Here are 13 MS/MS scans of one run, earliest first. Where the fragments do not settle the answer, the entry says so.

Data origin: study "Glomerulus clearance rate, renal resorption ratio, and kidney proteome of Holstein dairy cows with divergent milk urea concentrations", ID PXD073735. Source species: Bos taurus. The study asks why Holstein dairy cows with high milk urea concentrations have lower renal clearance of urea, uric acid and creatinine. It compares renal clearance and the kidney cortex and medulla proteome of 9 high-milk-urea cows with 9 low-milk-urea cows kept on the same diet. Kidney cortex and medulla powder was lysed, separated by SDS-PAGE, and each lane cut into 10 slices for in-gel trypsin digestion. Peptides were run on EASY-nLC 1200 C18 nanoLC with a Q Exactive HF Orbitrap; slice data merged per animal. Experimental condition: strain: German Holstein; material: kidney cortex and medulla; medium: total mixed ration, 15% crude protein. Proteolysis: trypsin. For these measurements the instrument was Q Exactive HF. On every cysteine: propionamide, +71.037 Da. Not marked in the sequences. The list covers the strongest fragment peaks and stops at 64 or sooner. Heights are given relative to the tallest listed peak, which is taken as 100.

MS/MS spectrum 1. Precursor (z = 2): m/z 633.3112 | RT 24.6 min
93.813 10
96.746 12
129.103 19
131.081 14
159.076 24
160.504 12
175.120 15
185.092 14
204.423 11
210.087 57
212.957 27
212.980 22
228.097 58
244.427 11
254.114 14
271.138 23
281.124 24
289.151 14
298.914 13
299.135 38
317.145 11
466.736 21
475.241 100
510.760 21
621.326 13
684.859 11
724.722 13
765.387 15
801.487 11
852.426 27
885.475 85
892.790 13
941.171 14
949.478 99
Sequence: GTSAPSM(+15.99)TSAALR - high, 99%
Precursor mass error: -0.2 ppm
Species: Bos taurus
Identified fragments: 131.08 -> a2 | 159.08 -> b2 | 175.12 -> y1 | 185.09 -> PS internal | 228.10 -> b3-H2O | 289.15 -> a4 | 299.14 -> b4-H2O | 317.15 -> b4 | 466.74 -> y9-NH3 2+ | 475.24 -> y9 2+ | 510.76 -> y10 2+ | 765.39 -> y7 | 852.43 -> y8 | 885.48 -> y9-CH4SO | 949.48 -> y9

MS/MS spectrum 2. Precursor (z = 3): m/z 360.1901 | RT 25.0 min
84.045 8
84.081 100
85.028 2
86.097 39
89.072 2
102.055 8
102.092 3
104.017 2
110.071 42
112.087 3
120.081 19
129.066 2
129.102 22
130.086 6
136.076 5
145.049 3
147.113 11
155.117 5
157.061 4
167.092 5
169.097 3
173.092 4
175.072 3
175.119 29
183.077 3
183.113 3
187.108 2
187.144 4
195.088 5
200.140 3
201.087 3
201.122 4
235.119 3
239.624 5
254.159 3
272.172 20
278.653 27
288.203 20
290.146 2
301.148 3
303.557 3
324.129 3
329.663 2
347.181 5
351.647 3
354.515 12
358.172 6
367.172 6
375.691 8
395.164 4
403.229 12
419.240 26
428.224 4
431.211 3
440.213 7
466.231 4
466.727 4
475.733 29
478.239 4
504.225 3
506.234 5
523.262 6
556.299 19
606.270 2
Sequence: KAEGHHFPR - high, 99%
Precursor mass error: +1.5 ppm
Species: Bos taurus
Identified fragments: 84.05 -> imm E-H2O | 84.08 -> imm K-NH3 | 102.06 -> imm E | 110.07 -> imm H | 112.09 -> imm R-NH3 | 120.08 -> imm F | 167.09 -> GH-CO internal | 173.09 -> AE-CO internal | 175.12 -> y1 | 183.08 -> AE-H2O internal | 183.11 -> b2-NH3 | 195.09 -> GH internal | 200.14 -> b2 | 201.09 -> AE internal | 254.16 -> y2-H2O | 272.17 -> y2 | 278.65 -> y4 2+ | 324.13 -> EGH internal | 347.18 -> y5 2+ | 354.52 -> prec-NH3 3+ | 375.69 -> y6 2+ | 395.16 -> AEGH internal | 419.24 -> y3 | 431.21 -> y7-H2O 2+ | 440.21 -> y7 2+ | 466.73 -> y8-H2O 2+ | 475.73 -> y8 2+ | 506.23 -> b5-NH3 | 523.26 -> b5 | 556.30 -> y4

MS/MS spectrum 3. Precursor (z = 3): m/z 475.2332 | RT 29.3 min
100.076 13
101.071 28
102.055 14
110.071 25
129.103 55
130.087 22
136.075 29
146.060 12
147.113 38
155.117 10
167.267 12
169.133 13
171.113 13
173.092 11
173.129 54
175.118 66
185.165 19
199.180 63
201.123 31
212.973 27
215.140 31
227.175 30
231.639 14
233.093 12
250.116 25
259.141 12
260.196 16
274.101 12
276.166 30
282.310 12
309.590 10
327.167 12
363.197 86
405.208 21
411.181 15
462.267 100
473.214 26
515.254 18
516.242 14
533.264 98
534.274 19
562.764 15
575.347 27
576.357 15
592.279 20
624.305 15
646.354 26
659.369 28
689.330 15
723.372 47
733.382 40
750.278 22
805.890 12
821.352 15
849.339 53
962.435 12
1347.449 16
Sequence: GN(+0.98)GPHDNGVIVSTR - low, 60% or GNGPHDN(+0.98)GVIVSTR - very low, 25%
The peaks do not settle the modification site.
Identified fragments (first sequence): 110.07 -> imm H | 175.12 -> y1 | 231.64 -> y4 2+ | 259.14 -> y2-NH3 | 276.17 -> y2 | 363.20 -> y3 | 462.27 -> y4 | 473.21 -> b10-NH3 2+ | 575.35 -> y5 | 750.28 -> b8 | 821.35 -> a9 | 849.34 -> b9 | 962.44 -> b10

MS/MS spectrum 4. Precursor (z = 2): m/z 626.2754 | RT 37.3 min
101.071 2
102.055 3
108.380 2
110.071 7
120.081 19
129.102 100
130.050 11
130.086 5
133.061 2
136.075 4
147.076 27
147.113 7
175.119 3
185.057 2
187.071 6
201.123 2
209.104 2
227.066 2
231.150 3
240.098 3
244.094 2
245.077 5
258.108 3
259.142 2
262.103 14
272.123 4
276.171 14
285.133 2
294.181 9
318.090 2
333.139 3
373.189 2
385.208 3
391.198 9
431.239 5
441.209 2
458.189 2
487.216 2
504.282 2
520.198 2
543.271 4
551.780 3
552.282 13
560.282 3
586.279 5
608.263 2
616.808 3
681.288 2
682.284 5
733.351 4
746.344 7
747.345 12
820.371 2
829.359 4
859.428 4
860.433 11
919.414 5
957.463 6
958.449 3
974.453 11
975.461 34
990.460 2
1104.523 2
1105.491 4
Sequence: KQN(+0.98)DVFGEADQ - medium, 65% or KQ(+0.98)NDVFGEADQ - very low, 35%
The peaks do not settle the modification site.
Species: Bos taurus
Identified fragments (first sequence): 101.07 -> imm Q | 102.06 -> imm E | 120.08 -> imm F | 130.05 -> y1-NH3 | 147.08 -> y1 | 240.10 -> GEA-H2O internal | 244.09 -> y2-H2O | 245.08 -> y2-NH3 | 258.11 -> GEA internal | 262.10 -> y2 | 285.13 -> b5-NH3 2+ | 333.14 -> y3 | 458.19 -> QN(+0.98)DV internal | 487.22 -> b4 | 586.28 -> b5 | 733.35 -> b6 | 747.35 -> y7-H2O | 919.41 -> b8 | 990.46 -> b9 | 1105.49 -> b10

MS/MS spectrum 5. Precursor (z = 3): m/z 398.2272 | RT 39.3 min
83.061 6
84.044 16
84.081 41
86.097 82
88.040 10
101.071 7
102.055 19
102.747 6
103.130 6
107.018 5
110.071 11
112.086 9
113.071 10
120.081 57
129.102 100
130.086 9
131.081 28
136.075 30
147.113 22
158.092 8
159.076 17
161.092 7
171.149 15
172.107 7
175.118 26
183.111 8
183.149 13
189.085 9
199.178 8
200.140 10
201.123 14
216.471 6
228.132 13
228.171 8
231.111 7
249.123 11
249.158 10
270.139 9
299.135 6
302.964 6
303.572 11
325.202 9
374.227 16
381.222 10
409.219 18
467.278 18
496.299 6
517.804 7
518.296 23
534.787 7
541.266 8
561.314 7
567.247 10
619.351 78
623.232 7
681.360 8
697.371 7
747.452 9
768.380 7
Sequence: ASTSVKPIFSR - high, 99%
Precursor mass error: -1.2 ppm
Species: Bos taurus
Identified fragments: 84.08 -> imm K-NH3 | 86.10 -> imm L/I | 112.09 -> imm R-NH3 | 120.08 -> imm F | 131.08 -> a2 | 158.09 -> y1-NH3 | 159.08 -> b2 | 175.12 -> y1 | 374.23 -> y6 2+ | 409.22 -> y3 | 467.28 -> y8 2+ | 517.80 -> y9 2+ | 561.31 -> y10 2+ | 619.35 -> y5 | 747.45 -> y6

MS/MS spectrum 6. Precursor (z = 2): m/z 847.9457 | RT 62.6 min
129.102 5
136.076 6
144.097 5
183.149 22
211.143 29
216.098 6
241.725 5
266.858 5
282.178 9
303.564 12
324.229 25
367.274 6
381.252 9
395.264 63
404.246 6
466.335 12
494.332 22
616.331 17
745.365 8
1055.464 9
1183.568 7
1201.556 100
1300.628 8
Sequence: PLLAVPTEEEPDSAVK - fairly high, 90%
Precursor mass error: -0.3 ppm
Species: Bos taurus
Identified fragments: 129.10 -> y1-H2O | 183.15 -> a2 | 211.14 -> b2 | 324.23 -> b3 | 381.25 -> LAVP internal | 395.26 -> b4 | 404.25 -> y4 | 466.34 -> a5 | 494.33 -> b5 | 616.33 -> y6 | 745.37 -> y7 | 1183.57 -> y11-H2O | 1201.56 -> y11 | 1300.63 -> y12

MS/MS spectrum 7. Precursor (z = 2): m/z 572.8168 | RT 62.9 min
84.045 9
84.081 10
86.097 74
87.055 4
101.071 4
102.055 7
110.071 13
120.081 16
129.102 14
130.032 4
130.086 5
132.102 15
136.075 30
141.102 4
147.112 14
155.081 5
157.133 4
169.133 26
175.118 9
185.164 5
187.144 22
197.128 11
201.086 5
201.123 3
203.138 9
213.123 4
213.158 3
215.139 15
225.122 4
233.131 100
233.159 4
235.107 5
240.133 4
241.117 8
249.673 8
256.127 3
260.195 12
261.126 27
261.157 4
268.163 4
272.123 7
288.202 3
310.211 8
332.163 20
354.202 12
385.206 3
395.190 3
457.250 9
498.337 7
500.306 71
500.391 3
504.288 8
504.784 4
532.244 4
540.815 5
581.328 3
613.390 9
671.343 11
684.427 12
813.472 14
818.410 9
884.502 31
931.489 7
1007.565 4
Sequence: M(+15.99)IAEAIPE(+14.02)LK - fairly high, 90%
Precursor mass error: -1.7 ppm
Species: Bos taurus
Identified fragments: 84.05 -> imm E-H2O | 84.08 -> imm K-NH3 | 86.10 -> imm L/I | 102.06 -> imm E | 129.10 -> y1-H2O | 130.09 -> y1-NH3 | 147.11 -> y1 | 197.13 -> b2-CH4SO | 201.09 -> AE internal | 213.12 -> PE(+14.02)-CO internal | 233.13 -> a2 | 241.12 -> PE(+14.02) internal | 260.20 -> y2 | 261.13 -> b2 | 268.16 -> b3-CH4SO | 272.12 -> AEA internal | 332.16 -> b3 | 354.20 -> IPE(+14.02) internal | 385.21 -> IAEA internal | 500.31 -> y4 | 532.24 -> b5 | 540.82 -> prec-CH4SO 2+ | 581.33 -> b6-CH4SO | 613.39 -> y5 | 684.43 -> y6 | 813.47 -> y7 | 884.50 -> y8

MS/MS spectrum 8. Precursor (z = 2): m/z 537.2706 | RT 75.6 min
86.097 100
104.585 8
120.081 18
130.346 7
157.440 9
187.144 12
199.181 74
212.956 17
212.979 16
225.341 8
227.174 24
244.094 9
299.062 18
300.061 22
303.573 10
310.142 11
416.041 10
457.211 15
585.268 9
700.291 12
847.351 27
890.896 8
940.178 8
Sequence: LLFDQFM(+31.99)K - fairly high, 90%
Precursor mass error: +0.3 ppm
Species: Bos taurus
Identified fragments: 86.10 -> imm L/I | 120.08 -> imm F | 199.18 -> a2 | 227.17 -> b2 | 310.14 -> y2 | 457.21 -> y3 | 585.27 -> y4 | 700.29 -> y5 | 847.35 -> y6

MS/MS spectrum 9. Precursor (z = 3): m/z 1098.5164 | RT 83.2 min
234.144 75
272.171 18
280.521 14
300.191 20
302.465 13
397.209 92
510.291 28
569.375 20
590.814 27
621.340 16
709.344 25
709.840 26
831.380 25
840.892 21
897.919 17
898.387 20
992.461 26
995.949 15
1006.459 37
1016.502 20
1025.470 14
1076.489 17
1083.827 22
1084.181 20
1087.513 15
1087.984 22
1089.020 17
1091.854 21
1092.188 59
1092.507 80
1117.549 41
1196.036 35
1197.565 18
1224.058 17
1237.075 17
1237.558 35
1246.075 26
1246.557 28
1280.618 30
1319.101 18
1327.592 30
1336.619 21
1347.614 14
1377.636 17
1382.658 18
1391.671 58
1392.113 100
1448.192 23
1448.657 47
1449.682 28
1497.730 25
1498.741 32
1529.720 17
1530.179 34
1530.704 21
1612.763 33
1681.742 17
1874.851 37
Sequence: TVVIRPQEQEMADDFDHYTNTYQIYSK as its M+2 isotope - high, 99%
Identified fragments: 234.14 -> y2 | 300.19 -> b3 | 397.21 -> y3 | 510.29 -> y4 | 569.38 -> b5 | 590.81 -> b10 2+ | 709.34 -> y11 2+ | 709.84 -> y11 2+ iso1 | 831.38 -> y13-H2O 2+ | 1006.46 -> b17 2+ | 1016.50 -> y8 | 1087.98 -> b18 2+ | 1091.85 -> prec-H2O 3+ | 1092.19 -> prec-H2O 3+ iso1 | 1117.55 -> y9 | 1237.56 -> b21-NH3 2+ | 1246.08 -> b21 2+ | 1280.62 -> y10 | 1327.59 -> b22 2+ | 1497.73 -> b13 | 1498.74 -> b13 iso1 | 1612.76 -> b14 | 1874.85 -> b16

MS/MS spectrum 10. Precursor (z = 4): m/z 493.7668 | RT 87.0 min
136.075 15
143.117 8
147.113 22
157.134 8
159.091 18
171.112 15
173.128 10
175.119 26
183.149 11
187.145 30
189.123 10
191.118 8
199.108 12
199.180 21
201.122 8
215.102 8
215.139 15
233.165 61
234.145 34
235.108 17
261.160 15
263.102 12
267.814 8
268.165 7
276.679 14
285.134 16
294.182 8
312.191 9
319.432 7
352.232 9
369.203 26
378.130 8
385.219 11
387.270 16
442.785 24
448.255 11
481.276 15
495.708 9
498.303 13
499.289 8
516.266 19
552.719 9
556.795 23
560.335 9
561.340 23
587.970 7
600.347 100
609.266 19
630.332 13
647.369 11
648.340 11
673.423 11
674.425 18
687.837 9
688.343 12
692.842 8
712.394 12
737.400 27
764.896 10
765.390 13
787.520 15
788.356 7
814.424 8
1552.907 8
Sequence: KIQQVDFDLFHPSLQR as its M+1 isotope - high, 99%
Species: Bos taurus
Identified fragments: 175.12 -> y1 | 352.23 -> b3-H2O | 369.20 -> y6 2+ | 378.13 -> DFD internal | 481.28 -> b4-NH3 | 498.30 -> b4 | 499.29 -> y8 2+ | 556.80 -> y9 2+ | 600.35 -> y5 | 630.33 -> y10 2+ | 687.84 -> y11 2+ | 688.34 -> y11 2+ iso1 | 712.39 -> b6 | 737.40 -> y6

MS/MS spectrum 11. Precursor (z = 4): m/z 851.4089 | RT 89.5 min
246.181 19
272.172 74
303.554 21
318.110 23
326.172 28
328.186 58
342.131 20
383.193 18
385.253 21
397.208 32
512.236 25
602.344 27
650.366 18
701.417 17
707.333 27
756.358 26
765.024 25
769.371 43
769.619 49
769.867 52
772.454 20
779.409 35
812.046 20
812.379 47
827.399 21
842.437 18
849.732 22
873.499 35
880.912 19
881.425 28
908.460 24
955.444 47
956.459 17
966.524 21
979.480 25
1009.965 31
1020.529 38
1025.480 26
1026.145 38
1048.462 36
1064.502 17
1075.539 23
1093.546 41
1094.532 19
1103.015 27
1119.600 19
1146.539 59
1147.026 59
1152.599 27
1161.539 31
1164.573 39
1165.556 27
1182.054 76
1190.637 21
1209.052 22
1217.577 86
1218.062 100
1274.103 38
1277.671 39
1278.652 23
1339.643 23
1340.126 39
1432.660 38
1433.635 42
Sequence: LVDPLGEMLAASWEEHATCLANAEEQHLPR as its M+1 isotope - high, 99%
Species: Bos taurus
Identified fragments: 272.17 -> y2 | 318.11 -> GEM internal | 326.17 -> DPL internal | 328.19 -> b3 | 383.19 -> DPLG internal | 385.25 -> y3 | 397.21 -> PLGE internal | 650.37 -> y5 | 769.37 -> y27 4+ | 769.62 -> y27 4+ iso1 | 769.87 -> y27 4+ iso2 | 779.41 -> y6 | 812.05 -> y21 3+ | 812.38 -> y21 3+ iso1 | 849.73 -> y22 3+ | 880.91 -> y15 2+ | 908.46 -> y7 | 955.44 -> y25 3+ | 979.48 -> y8 | 1009.97 -> y17 2+ | 1025.48 -> y27 3+ | 1075.54 -> y9-H2O | 1093.55 -> y9 | 1103.02 -> y18 2+ | 1146.54 -> y19 2+ | 1164.57 -> y10 | 1182.05 -> y20 2+ | 1209.05 -> y21-NH3 2+ | 1217.58 -> y21 2+ | 1274.10 -> y22 2+ | 1277.67 -> y11 | 1339.64 -> y23 2+ | 1432.66 -> y25 2+

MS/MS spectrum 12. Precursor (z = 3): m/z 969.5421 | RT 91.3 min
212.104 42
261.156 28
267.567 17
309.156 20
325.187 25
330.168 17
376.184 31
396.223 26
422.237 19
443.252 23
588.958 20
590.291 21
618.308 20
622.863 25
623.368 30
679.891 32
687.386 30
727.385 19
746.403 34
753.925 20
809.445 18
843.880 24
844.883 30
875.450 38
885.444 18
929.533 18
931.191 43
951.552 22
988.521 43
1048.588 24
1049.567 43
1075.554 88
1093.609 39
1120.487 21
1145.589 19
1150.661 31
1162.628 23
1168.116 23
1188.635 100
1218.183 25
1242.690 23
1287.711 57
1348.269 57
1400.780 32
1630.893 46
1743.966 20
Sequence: NPPINALSLELLTELVISLEKLENDK as its M+1 isotope - high, 98%
Species: Bos taurus
Identified fragments: 212.10 -> b2 | 309.16 -> b3 | 325.19 -> PIN internal | 376.18 -> y3 | 396.22 -> PINA internal | 422.24 -> b4 | 443.25 -> LSLE internal | 590.29 -> b6-NH3 | 618.31 -> y5 | 746.40 -> y6 | 875.45 -> y7 | 931.19 -> y25 3+ | 988.52 -> y8 | 1049.57 -> b10 | 1075.55 -> y9 | 1093.61 -> y19 2+ | 1162.63 -> b11 | 1188.64 -> y10 | 1242.69 -> y22 2+ | 1287.71 -> y11 | 1400.78 -> y12 | 1630.89 -> y14 | 1743.97 -> y15

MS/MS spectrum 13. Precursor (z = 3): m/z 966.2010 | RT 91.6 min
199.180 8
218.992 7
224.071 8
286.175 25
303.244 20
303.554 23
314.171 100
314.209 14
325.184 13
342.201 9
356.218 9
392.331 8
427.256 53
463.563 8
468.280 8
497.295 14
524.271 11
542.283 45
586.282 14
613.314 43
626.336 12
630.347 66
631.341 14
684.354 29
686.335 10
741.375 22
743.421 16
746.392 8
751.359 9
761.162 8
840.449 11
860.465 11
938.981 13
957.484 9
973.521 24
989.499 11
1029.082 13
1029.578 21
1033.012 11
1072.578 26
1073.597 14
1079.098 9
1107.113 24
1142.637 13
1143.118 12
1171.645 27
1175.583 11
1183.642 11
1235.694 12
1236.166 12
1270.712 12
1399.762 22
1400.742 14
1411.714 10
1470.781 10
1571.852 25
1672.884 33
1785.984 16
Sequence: (+27.99)-TALLDAAGVASLLTTAEVVVTEIPKEEK - fairly high, 90%
Precursor mass error: +4.1 ppm
Species: Bos taurus
Identified fragments: 286.18 -> a3 | 314.17 -> b3 | 314.21 -> SLL internal | 342.20 -> LLD internal | 427.26 -> b4 | 468.28 -> EIPK internal | 524.27 -> b5-H2O | 542.28 -> b5 | 613.31 -> b6 | 630.35 -> y5 | 684.35 -> b7 | 741.38 -> b8 | 743.42 -> y6 | 840.45 -> b9 | 973.52 -> y8 | 1029.08 -> y19 2+ | 1029.58 -> y19 2+ iso1 | 1072.58 -> y9 | 1107.11 -> y21 2+ | 1142.64 -> y22 2+ | 1171.65 -> y10 | 1270.71 -> y11 | 1399.76 -> y12 | 1470.78 -> y13 | 1571.85 -> y14 | 1672.88 -> y15 | 1785.98 -> y16